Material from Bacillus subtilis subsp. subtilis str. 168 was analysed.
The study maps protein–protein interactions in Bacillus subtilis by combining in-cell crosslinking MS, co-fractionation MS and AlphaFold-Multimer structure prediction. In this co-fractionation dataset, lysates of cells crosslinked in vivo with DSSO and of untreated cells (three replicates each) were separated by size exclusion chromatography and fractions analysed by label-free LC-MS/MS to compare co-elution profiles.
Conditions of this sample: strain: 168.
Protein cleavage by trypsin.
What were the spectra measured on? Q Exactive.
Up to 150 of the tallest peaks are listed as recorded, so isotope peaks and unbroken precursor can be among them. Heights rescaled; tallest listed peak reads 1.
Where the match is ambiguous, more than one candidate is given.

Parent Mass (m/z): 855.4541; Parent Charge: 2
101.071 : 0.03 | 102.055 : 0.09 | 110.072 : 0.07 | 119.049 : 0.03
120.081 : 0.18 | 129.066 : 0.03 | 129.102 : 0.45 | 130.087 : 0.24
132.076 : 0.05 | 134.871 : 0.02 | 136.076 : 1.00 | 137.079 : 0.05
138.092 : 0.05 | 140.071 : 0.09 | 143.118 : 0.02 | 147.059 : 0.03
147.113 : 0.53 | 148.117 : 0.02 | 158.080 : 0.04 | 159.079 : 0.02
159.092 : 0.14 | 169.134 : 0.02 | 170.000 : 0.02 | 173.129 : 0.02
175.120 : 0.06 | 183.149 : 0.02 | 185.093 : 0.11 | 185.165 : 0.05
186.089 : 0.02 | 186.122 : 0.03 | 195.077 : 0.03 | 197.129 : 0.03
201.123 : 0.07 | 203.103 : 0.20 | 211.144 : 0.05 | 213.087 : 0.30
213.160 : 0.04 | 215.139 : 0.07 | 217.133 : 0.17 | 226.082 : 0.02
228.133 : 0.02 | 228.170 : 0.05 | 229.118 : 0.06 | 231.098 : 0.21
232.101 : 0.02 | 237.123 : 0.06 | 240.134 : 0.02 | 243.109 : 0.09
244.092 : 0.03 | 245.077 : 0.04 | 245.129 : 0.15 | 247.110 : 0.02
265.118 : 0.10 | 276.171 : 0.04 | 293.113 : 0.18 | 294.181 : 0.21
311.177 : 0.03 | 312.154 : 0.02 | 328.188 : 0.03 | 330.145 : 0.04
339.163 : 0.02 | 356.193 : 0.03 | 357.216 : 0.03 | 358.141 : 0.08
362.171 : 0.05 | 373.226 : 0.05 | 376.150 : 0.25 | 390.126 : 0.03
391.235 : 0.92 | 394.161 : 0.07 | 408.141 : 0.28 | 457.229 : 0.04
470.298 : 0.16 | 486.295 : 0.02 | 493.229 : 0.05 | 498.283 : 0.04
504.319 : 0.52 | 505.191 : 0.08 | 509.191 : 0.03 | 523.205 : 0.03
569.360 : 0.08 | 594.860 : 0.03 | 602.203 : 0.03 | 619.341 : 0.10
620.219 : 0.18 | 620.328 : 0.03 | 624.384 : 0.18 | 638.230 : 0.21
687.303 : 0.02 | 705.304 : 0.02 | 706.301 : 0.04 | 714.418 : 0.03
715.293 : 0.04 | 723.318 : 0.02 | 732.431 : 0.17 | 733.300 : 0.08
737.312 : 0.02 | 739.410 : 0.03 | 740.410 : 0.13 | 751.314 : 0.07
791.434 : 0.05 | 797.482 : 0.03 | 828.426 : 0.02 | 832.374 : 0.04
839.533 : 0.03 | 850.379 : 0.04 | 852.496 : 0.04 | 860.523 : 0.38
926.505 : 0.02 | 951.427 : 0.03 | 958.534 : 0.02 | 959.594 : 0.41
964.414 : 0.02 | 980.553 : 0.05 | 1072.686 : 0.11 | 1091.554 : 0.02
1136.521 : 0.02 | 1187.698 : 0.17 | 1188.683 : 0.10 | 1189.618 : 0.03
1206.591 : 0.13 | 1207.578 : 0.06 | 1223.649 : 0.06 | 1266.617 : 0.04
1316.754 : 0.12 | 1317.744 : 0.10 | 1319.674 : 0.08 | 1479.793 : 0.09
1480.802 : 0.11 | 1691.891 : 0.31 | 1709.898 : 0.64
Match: ETYEDIVKLDLPFK
Chance of being right: 99%
Modified residues: none
Formula: C80H124N16O25
Calculated monoisotopic mass: 1708.8924 Da
Error: +0.8 ppm
Matched intensity: 75%
Cleavages seen: 12 of 13
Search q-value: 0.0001
Measured neutral mass: 1708.894 Da
What each peak is:
102.055,a1
120.081,imm F
129.102,y1-H2O
130.087,y1-NH3
136.076,imm Y
137.079,imm Y M+1
147.113,y1
148.117,y1 M+1
183.149,internal-LP-CO
185.165,internal-IV-CO
201.123,internal-DI-CO
203.103,a2
211.144,internal-LP
213.087,b2-H2O
213.160,internal-IV
217.133,internal-PF-CO
228.170,internal-VK
229.118,internal-DI
231.098,b2
232.101,b2 M+1
237.123,internal-TY-CO
245.077,internal-ED
245.129,internal-PF
247.110,internal-TY-H2O
265.118,internal-TY
276.171,y2-H2O
293.113,internal-YE
294.181,y2
328.188,internal-DIV
357.216,internal-KLD
373.226,y3-H2O
376.150,b3-H2O
391.235,y3
394.161,b3
408.141,internal-YED
457.229,internal-EDIV
470.298,internal-KLDL
504.319,y4
505.191,b4-H2O
509.191,internal-TYED
523.205,b4
619.341,y5
620.219,b5-H2O
638.230,b5
714.418,y6-H2O
723.318,a6
732.431,y6
733.300,b6-H2O
740.410,y12^2
751.314,b6
832.374,b7-H2O
850.379,b7
860.523,y7
959.594,y8
1072.686,y9
1091.554,b9
1187.698,y10
1206.591,b10
1316.754,y11
1319.674,b11
1709.898,precursor